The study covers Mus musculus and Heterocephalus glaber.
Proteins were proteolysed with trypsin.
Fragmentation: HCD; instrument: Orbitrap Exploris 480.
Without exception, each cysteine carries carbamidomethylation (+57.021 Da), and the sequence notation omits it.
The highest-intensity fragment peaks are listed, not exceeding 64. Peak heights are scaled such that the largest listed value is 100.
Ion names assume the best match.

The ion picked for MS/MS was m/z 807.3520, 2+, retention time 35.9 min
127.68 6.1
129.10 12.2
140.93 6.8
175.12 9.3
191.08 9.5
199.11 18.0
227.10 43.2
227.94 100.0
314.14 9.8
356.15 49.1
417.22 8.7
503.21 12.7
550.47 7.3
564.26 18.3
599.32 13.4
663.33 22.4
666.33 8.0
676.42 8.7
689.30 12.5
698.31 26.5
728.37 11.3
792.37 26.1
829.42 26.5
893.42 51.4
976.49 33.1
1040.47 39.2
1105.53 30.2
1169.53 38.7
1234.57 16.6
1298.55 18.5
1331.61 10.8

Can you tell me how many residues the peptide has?
Residue count: 13.

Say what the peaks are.
mz,ion
175.12,y1 +R
417.22,y3 +NQ
564.26,y4 +M[+15.9949]
663.33,y5 +V
792.37,y6 +E
893.42,y7 +T
1040.47,y8 +F
1169.53,y9 +E
698.31,y11^2 +PE
599.32,y5-64
728.37,y6-64
976.49,y8-64
1105.53,y9-64
1234.57,y10-64
689.30,y11-18^2
191.08,a2
314.14,int. SPE
356.15,int. PEE
503.21,int. PEEF

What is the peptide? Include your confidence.
MSPEEFTEVM[+15.9949]NQR (prob. 0.99)

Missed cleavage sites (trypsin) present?
The peptide contains none.

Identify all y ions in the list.
y1, y3, y4, y5, y6, y7, y8, y9 and y11.

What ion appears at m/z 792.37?
Identity of m/z 792.37: y6 - the last 6 residues (EVMNQR), charge 1+.

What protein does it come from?
Hydroxymethylglutaryl-CoA synthase (HMGCS2, G5BV18, Heterocephalus glaber), residues 455 to 467.